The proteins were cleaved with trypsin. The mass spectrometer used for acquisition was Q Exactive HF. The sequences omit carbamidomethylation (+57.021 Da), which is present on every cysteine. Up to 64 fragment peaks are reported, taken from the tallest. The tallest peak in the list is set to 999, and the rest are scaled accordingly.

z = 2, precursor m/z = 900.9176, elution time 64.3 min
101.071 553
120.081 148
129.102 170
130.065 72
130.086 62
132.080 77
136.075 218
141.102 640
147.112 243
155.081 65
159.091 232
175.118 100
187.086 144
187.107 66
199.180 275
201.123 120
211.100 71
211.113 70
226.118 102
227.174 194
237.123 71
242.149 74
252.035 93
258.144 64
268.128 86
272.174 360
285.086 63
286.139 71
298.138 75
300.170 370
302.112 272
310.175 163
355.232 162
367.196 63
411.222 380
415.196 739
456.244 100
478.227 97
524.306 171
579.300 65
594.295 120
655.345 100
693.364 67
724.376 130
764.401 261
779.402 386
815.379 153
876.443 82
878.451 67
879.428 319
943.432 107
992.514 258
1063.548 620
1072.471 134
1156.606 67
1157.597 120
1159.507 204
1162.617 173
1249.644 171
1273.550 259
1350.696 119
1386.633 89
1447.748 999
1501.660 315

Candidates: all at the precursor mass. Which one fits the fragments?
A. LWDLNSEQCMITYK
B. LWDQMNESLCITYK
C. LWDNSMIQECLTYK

Answer: A

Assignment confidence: 99%
Ions assigned:
- Imm-Q, 101.071
- y1-H2O+, 129.102
- y1-NH3+, 130.086
- Imm-Y, 136.075
- y1+, 147.112
- Imm-W, 159.091
- a2+, 272.174
- b2+, 300.170
- y2+, 310.175
- y3+, 411.222
- b3+, 415.196
- y4+, 524.306
- y5+, 655.345
- y6+, 815.379
- y7+, 943.432
- y8+, 1072.471
- y9+, 1159.507
- y10+, 1273.550
- y11+, 1386.633
- y12+, 1501.660